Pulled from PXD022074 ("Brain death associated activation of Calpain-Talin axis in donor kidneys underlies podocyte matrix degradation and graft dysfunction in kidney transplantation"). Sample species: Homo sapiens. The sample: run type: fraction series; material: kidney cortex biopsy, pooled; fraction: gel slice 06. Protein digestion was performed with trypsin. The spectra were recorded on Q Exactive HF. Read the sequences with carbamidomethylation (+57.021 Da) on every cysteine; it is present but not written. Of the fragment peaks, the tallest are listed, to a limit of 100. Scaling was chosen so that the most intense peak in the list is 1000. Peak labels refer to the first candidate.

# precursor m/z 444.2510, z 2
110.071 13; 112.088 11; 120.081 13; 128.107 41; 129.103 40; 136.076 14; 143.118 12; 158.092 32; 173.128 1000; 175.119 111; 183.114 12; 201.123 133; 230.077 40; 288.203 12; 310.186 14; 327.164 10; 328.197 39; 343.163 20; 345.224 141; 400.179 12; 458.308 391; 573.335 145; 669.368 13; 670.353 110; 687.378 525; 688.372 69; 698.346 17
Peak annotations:
y1	175.12
y2	288.20
y3	345.22
y4	458.31
y5	573.34
y6	687.38
b2	201.12
y1-NH3	158.09
y3-NH3	328.20
y6-H2O	669.37
y6-NH3	670.35
b2-H2O	183.11
a2	173.13
internal ND	230.08
internal LND	343.16
internal NDLG	400.18
immonium R-NH3	112.09
Interpretation: SLNDLGLR
Match confidence: 99%
Chemical formula: C37H66N12O13
Matched intensity: 92%
Backbone bonds with an ion: 6 of 7